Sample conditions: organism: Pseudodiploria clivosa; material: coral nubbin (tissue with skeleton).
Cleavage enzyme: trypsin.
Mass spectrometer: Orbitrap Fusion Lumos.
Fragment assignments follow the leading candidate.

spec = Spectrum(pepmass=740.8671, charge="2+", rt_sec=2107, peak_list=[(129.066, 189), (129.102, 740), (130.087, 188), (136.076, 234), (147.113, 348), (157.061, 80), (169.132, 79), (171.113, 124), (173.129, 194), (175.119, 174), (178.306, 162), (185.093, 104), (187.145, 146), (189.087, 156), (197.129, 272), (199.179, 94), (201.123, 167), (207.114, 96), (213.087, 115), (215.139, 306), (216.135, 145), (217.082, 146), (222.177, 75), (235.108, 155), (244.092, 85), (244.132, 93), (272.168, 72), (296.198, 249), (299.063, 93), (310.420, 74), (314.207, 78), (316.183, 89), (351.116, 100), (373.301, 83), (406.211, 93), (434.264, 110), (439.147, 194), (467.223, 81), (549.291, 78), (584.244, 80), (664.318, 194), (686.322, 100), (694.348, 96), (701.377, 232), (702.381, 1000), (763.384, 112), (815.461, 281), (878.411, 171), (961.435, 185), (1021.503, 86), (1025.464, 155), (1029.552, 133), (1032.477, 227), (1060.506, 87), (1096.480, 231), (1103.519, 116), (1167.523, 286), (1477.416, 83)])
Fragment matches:
* 147.113 = y1 +K
* 434.264 = y4 +SVT
* 549.291 = y5 +D
* 664.318 = y6 +N(deam)
* 763.384 = y7 +V
* 878.411 = y8 +N(deam)
* 1025.464 = y9 +M(ox)
* 1096.480 = y10 +A
* 1167.523 = y11 +A
* 215.139 = b2 +LT
* 314.207 = b3 +V
* 129.102 = y1-H2O
* 130.087 = y1-NH3
* 1103.519 = y11-CH4SO
* 197.129 = b2-H2O
* 296.198 = b3-H2O
* 187.145 = a2
Peptide call: LTVAAM(ox)N(deam)VN(deam)DSVTK (99%)
Chemical formula: C61H105N15O25S
Share of listed intensity explained: 38%
Residues the ladder does not order: L1-T2, S11-T13